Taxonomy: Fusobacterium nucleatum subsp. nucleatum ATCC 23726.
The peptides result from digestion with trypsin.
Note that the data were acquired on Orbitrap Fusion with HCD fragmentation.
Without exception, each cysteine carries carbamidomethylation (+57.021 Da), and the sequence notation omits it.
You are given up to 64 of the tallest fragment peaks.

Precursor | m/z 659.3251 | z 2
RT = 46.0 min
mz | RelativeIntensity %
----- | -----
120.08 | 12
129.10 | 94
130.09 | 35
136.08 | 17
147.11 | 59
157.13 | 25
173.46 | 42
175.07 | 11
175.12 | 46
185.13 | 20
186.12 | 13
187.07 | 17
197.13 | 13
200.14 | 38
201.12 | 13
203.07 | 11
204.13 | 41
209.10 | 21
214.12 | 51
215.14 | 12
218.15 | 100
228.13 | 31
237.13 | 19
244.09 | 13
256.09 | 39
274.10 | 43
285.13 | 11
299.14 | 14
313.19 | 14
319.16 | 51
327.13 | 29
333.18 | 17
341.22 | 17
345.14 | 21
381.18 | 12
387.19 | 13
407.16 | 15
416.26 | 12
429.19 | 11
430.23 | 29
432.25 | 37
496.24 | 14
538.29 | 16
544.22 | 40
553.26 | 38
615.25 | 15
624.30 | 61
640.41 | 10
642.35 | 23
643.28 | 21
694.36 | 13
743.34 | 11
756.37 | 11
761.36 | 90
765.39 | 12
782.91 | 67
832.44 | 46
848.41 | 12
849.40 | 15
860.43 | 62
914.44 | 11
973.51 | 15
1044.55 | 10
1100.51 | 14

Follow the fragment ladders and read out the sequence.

Precursor (2+) at m/z 659.3251: neutral mass 1316.636 Da.

y ions: C-terminus first, starting mass water plus a proton (19.018):
y1 147.11: +128.09 = K
y2 218.15: +71.04 = A
y3 333.18: +115.03 = D
y4 496.24: +163.06 = Y
y5 553.26: +57.02 = G
y6 624.30: +71.04 = A
y7 761.36: +137.06 = H
y8 860.43: +99.07 = V
y9 973.51: +113.08 = L/I
y10 1044.55: +71.04 = A
Difference between MH+ and the last y ion: 273.09 = a gap, perhaps S + W

Take a proton (1.007) as the start and read the b series from the N-terminus:
b? 187.07: +186.06 = a gap, perhaps W, or A + D, or E + G
b? 274.10: +87.03 = S
b? 345.14: +71.04 = A
b? 694.36: +349.22 = a gap that this step does not resolve
b? 765.39: +71.03 = A
b? 1100.51: +335.12 = a gap that this step does not resolve
The whole peptide (MH+ - H2O) lies 199.12 above the last b ion, matching a gap, perhaps A + K

The steps fix [186.06 Da]SALVHAGYDAK, where a mass stands for residues that they leave open. L = Leu or Ile.

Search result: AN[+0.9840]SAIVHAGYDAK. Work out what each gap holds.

186.06 = AN[+0.9840] (calculated 186.064)
Its calculated mass is 1316.636 Da, and the precursor gives 1316.636.

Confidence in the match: 0.98
Assigned peaks:
129.10  y1-H2O
130.09  y1-NH3
136.08  imm. Y
147.11  y1
157.13  internal-AI-CO
175.07  internal-N[+0.9840]S-CO
185.13  internal-AI
187.07  b2
200.14  y2-H2O
201.12  y2-NH3
203.07  internal-N[+0.9840]S
209.10  internal-HA
218.15  y2
237.13  internal-VH
256.09  b3-H2O
274.10  b3
327.13  b4-H2O
333.18  y3
345.14  b4
381.18  y7^2
387.19  internal-N[+0.9840]SAI
407.16  internal-AGYD
429.19  internal-HAGY
496.24  y4
553.26  y5
624.30  y6
694.36  b7
743.34  y7-H2O
761.36  y7
765.39  b8
860.43  y8
973.51  y9
1044.55  y10
1100.51  b11